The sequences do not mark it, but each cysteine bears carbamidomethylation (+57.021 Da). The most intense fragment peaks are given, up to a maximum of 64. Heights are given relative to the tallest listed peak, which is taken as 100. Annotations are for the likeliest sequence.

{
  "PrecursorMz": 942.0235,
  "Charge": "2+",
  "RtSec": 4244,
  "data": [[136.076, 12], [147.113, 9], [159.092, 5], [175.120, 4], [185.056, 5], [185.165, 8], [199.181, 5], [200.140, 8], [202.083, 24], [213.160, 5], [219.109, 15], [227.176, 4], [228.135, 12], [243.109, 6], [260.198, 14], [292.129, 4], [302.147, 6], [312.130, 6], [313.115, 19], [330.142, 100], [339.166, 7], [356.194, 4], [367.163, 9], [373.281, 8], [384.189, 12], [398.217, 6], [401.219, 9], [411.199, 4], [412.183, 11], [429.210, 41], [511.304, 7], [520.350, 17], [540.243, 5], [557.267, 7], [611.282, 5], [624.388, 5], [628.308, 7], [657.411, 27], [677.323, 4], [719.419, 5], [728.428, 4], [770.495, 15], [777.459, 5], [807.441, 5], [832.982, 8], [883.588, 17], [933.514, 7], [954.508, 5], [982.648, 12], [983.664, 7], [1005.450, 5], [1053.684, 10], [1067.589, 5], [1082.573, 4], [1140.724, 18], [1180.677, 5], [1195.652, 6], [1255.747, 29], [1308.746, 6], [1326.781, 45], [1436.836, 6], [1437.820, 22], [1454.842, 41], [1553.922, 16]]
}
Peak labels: 147.11 -> y1 +K | 260.20 -> y2 +L | 373.28 -> y3 +I | 520.35 -> y4 +F | 657.41 -> y5 +H | 770.50 -> y6 +L | 982.65 -> y8 +VL | 1053.68 -> y9 +A | 1140.72 -> y10 +S | 1255.75 -> y11 +D | 1326.78 -> y12 +A | 1454.84 -> y13 +Q | 1553.92 -> y14 +V | 777.46 -> y14++ | 202.08 -> b2 +SN | 330.14 -> b3 +Q | 429.21 -> b4 +V | 557.27 -> b5 +Q | 628.31 -> b6 +A | 1436.84 -> y13-H2O | 1437.82 -> y13-NH3 | 832.98 -> y15-NH3++ | 185.06 -> b2-NH3 | 312.13 -> b3-H2O | 313.12 -> b3-NH3 | 411.20 -> b4-H2O | 412.18 -> b4-NH3 | 540.24 -> b5-NH3 | 611.28 -> b6-NH3 | 302.15 -> a3 | 401.22 -> a4 | 933.51 -> prec-NH3++ | 185.17 -> internal-VL-CO | 199.18 -> internal-LL-CO | 200.14 -> internal-QV-CO | 213.16 -> internal-VL | 227.18 -> internal-LL | 228.14 -> internal-QV | 243.11 -> internal-NQ | 356.19 -> internal-QVQ | 398.22 -> internal-LHF | 511.30 -> internal-LLHF | 983.66 -> y8 iso1
ID: SNQVQADSAVLLHFILK
Confidence in the match: 0.99
Not ruled out: -
Modified residues: none
Molecular formula: C85H139N23O25
Error: +0.6 ppm
Bonds covered: 14 of 16
Species: Photorhabdus laumondii
Observed mass: 1882.032 Da
Order not shown by the fragments: S1-N2, V10-L11

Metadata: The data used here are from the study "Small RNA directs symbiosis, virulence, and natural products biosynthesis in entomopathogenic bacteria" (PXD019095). The sample under study is from Photorhabdus laumondii. Digestion of the proteins employed trypsin. What were the spectra measured on? Q Exactive.